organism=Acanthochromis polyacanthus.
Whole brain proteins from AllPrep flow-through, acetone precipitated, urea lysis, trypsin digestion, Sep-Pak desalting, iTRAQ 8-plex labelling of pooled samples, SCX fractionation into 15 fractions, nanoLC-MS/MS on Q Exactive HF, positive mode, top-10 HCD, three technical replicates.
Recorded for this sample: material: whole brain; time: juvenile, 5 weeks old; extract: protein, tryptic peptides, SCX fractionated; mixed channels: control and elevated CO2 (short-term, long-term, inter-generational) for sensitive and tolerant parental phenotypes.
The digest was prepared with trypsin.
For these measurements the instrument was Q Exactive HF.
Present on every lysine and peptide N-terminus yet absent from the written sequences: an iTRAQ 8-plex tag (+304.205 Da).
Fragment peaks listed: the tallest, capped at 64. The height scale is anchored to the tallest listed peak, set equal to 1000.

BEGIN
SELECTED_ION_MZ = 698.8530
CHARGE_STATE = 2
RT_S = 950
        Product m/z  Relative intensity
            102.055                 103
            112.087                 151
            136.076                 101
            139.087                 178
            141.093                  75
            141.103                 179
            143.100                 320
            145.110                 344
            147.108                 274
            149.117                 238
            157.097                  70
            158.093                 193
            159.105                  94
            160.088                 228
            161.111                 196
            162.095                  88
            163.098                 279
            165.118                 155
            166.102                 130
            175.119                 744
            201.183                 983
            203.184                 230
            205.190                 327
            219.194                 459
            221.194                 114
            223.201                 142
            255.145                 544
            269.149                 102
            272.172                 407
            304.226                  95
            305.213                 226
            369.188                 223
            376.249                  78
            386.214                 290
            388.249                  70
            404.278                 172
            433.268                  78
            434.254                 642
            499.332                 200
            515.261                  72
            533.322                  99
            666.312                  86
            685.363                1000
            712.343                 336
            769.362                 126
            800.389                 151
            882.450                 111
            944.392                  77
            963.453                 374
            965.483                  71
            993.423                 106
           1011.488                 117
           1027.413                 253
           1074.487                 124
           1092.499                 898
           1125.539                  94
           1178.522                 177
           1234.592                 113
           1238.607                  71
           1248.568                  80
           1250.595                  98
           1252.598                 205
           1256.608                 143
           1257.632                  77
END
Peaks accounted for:
175.119 → y1 +R
272.172 → y2 +P
386.214 → y3 +N
515.261 → y4 +E
685.363 → y6 +GL
800.389 → y7 +D
963.453 → y8 +Y
434.254 → b1 +E
712.343 → b3 +YD
769.362 → b4 +G
882.450 → b5 +L
1011.488 → b6 +E
1125.539 → b7 +N
158.093 → y1-17
255.145 → y2-17
369.188 → y3-17
102.055 → immonium E
112.087 → immonium R-17
136.076 → immonium Y
305.213 → intact tag
Peptide call: EYDGLENPR (prob. 0.99)
Molecular formula: C53[13C]7H93N16[15N]O21
Theoretical neutral mass: 1395.6937 Da
Intensity explained: 41%
Bonds covered: 8 of 8
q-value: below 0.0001
Protein: Progesterone receptor membrane component 2 (A0A3Q1FIG9)